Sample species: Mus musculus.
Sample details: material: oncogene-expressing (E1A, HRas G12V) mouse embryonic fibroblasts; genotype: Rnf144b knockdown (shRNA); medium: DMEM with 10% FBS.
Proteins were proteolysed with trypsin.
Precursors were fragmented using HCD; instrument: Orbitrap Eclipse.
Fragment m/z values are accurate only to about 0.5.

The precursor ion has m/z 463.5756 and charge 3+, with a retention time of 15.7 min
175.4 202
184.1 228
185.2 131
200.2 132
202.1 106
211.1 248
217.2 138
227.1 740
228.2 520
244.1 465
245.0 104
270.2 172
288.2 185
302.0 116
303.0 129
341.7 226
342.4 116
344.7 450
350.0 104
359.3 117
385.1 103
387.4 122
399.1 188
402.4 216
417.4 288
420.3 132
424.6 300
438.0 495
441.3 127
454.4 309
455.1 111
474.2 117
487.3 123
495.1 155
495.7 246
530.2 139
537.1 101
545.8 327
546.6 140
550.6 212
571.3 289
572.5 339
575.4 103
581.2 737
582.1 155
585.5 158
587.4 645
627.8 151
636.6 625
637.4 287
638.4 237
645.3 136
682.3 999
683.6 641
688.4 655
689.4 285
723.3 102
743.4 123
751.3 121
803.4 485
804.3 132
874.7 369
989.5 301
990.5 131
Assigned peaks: b2-NH3+ = 211.1, b7-H2O++ = 342.4, y6++ = 344.7, y7++ = 402.4, y3+ = 417.4, y8++ = 438.0, y4+ = 530.2, y10++ = 545.8, y11++ = 581.2, y5+ = 587.4, y12++ = 645.3, y6+ = 688.4, y6+ iso1 = 689.4, y7+ = 803.4, y7+ iso1 = 804.3, y9+ = 989.5, y9+ iso1 = 990.5
Ranked matches:
1) VQATDADTGLNRK | secure, 99%
Elemental formula: C56H97N19O22
Bonds covered: 10 of 12
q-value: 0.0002
Observed mass: 1387.705 Da
Residues the ladder does not order: N11-K13